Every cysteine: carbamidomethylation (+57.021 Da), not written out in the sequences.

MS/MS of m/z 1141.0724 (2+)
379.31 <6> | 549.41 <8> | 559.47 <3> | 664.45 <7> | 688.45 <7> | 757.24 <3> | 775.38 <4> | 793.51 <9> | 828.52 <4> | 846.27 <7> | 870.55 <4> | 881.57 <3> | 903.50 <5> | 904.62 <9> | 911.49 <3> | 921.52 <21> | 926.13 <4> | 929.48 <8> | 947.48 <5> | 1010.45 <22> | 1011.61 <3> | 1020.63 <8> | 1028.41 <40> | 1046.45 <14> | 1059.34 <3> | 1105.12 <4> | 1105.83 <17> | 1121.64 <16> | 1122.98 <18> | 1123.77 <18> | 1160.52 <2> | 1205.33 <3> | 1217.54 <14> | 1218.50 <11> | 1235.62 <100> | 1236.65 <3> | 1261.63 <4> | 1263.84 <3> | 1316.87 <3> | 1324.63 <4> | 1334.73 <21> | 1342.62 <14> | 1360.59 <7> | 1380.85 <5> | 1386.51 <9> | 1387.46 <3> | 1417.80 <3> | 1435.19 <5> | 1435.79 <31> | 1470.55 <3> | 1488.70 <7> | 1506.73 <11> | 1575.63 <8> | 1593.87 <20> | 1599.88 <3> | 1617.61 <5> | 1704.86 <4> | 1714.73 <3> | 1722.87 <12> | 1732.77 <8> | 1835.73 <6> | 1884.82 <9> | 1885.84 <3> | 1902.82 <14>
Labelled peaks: 379.31 -> y3+ +MTK | 549.41 -> y5+ +GI | 664.45 -> y6+ +D | 793.51 -> y7+ +E | 921.52 -> y8+ +Q | 1020.63 -> y9+ +V | 1121.64 -> y10+ +T | 1235.62 -> y11+ +N | 1334.73 -> y12+ +V | 1435.79 -> y13+ +T | 1506.73 -> y14+ +A | 1593.87 -> y15+ +S | 1722.87 -> y16+ +E | 559.47 -> b5+ | 688.45 -> b6+ +E | 947.48 -> b9+ +SAT | 1160.52 -> b11+ +VN | 1261.63 -> b12+ +T | 1732.77 -> b16+ | 903.50 -> y8-H2O+ | 1417.80 -> y13-H2O+ | 1704.86 -> y16-H2O+ | 828.52 -> b8-H2O+ | 929.48 -> b9-H2O+ | 1342.62 -> b13-H2O+ | 1599.88 -> b15-H2O+ | 1236.65 -> y11+ iso1
Plausible peptides:
* FGQILESATVNTVQEDGIMTK, probability 99%
Molecular formula: C98H161N25O35S
Calculated monoisotopic mass: 2280.1308 Da
Explained intensity: 54%
Cleavages seen: 13 of 20

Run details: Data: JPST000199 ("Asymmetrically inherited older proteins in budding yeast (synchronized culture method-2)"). The sample was obtained from Saccharomyces cerevisiae. The sample: run type: fraction series; material: mother cells; time: one synchronized cell cycle from virgin G1 cells; fraction: 3. The digest was prepared with trypsin. The instrument used was LTQ Orbitrap. The fragment scans are low resolution (about ±0.5 m/z).